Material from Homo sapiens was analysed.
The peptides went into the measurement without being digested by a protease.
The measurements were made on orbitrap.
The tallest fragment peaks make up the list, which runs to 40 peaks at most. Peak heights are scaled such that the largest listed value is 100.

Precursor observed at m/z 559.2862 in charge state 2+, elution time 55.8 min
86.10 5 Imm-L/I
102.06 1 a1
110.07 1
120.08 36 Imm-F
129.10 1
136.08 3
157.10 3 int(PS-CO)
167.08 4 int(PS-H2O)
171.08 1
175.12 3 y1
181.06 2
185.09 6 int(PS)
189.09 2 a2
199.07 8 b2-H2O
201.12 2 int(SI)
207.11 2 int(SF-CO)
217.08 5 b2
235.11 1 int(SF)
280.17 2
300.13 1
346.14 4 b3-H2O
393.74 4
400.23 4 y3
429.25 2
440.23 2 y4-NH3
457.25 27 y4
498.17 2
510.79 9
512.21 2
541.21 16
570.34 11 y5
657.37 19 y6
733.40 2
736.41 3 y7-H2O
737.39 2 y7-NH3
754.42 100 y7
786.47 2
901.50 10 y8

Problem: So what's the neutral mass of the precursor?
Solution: 1116.558 Da, which is the difference m/z − 1.00728 multiplied by 2.

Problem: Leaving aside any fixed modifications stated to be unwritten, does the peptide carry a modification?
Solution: Modifications to report: none.

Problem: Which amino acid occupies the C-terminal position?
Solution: Arginine (R)

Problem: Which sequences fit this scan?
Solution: ESFPSIGPQR (prob. 0.99)